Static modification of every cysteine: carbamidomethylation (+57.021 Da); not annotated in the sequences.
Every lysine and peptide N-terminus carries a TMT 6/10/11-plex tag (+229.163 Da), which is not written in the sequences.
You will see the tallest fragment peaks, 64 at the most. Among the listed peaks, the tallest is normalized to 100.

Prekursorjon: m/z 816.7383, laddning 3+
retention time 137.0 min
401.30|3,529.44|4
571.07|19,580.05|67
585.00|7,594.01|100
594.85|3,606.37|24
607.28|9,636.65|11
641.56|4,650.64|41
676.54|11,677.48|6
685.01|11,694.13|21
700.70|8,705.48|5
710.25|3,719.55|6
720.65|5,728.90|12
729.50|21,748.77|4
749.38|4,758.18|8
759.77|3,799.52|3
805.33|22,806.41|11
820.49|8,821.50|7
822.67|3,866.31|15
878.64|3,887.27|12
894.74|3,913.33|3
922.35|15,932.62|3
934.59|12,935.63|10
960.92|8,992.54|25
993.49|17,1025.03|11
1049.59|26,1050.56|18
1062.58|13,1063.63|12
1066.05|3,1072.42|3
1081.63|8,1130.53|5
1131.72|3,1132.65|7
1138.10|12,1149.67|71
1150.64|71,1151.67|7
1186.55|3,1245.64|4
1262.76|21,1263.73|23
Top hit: NFDVDGDGHISQEEFQIIR, confident, 99%
Modified residues: only the fixed ones
Precursor error: +0.4 ppm
Matched intensity: 55%
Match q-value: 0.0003
Order taken from the database: N1-D3, G6-D7, I17-R19
Peak annotations: 594.01 (b9++); 1149.67 (y9); 650.64 (b10++); 1049.59 (b8); 992.54 (b7); 606.37 (b3); 694.13 (b11++); 1262.76 (y10); 1050.56 (b8 iso1); 993.49 (b7 iso1); 922.35 (y16++); 1062.58 (y8); 934.59 (y7); 887.27 (b14++); 728.90 (y12++); 676.54 (y5); 685.01 (b11-H2O++); 607.28 (b3 iso1); 960.92 (b15++); 820.49 (b5); 758.18 (b12++); 1132.65 (y9-NH3); 705.48 (b4); 529.44 (y4); 1186.55 (b9); 401.30 (y3)

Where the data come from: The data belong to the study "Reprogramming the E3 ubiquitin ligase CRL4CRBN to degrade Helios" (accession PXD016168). The biological source of the sample is Homo sapiens. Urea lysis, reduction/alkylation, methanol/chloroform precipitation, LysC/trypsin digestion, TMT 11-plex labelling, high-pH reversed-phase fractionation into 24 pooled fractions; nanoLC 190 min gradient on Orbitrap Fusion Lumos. The peptides come from proteins digested with trypsin. Mass spectrometer Orbitrap Fusion Lumos, fragmentation CID. Fragment m/z values are accurate only to about 0.5.